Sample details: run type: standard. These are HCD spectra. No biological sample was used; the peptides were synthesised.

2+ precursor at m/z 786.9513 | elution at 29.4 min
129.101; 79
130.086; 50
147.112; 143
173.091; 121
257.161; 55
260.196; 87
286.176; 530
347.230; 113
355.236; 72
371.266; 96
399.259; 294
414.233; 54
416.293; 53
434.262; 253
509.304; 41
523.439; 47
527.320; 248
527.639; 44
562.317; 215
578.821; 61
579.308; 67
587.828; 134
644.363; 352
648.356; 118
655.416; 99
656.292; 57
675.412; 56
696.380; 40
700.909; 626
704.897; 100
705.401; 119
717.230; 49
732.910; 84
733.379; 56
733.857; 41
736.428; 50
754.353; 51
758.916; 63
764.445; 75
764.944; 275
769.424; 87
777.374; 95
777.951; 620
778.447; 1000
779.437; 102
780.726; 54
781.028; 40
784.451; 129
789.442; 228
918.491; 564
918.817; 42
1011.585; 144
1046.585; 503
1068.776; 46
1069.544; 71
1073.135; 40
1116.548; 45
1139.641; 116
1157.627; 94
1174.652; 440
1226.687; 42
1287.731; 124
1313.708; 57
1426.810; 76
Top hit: TALLQKENIQSSLK
ID confidence: firm, 99%
Modifications: none | Elemental formula: C68H121N19O23 | Calculated monoisotopic mass: 1571.8883 Da | Precursor mass error: -0.1 ppm | Explained intensity: 84% | Precursor neutral mass: 1571.888 Da | Stretches of unproven order: none
Assigned peaks:
129.101; 79 = y1-H2O
130.086; 50 = y1-NH3
147.112; 143 = y1
173.091; 121 = b2
257.161; 55 = internal QK
260.196; 87 = y2
286.176; 530 = b3
347.230; 113 = y3
355.236; 72 = internal LLQ
371.266; 96 = a4
399.259; 294 = b4
414.233; 54 = n/a
416.293; 53 = n/a
434.262; 253 = y4
509.304; 41 = b5-H2O
523.439; 47 = n/a
527.320; 248 = b5
527.639; 44 = n/a
562.317; 215 = y5
578.821; 61 = y10-H2O^2+
579.308; 67 = y10-NH3^2+
587.828; 134 = y10^2+
644.363; 352 = y11^2+
648.356; 118 = b12-H2O^2+
655.416; 99 = b6
656.292; 57 = n/a
675.412; 56 = y6
696.380; 40 = n/a
700.909; 626 = y12^2+
704.897; 100 = b13-H2O^2+
705.401; 119 = b13-H2O^2+ isotope
717.230; 49 = n/a
732.910; 84 = n/a
733.379; 56 = n/a
733.857; 41 = n/a
736.428; 50 = y13^2+
754.353; 51 = n/a
758.916; 63 = n/a
764.445; 75 = n/a
764.944; 275 = n/a
769.424; 87 = n/a
777.374; 95 = n/a
777.951; 620 = precursor-H2O^2+
778.447; 1000 = precursor-NH3^2+
779.437; 102 = n/a
780.726; 54 = n/a
781.028; 40 = n/a
784.451; 129 = b7
789.442; 228 = y7
918.491; 564 = y8
918.817; 42 = n/a
1011.585; 144 = b9
1046.585; 503 = y9
1068.776; 46 = n/a
1069.544; 71 = n/a
1073.135; 40 = n/a
1116.548; 45 = n/a
1139.641; 116 = b10
1157.627; 94 = y10-NH3
1174.652; 440 = y10
1226.687; 42 = b11
1287.731; 124 = y11
1313.708; 57 = b12
1426.810; 76 = b13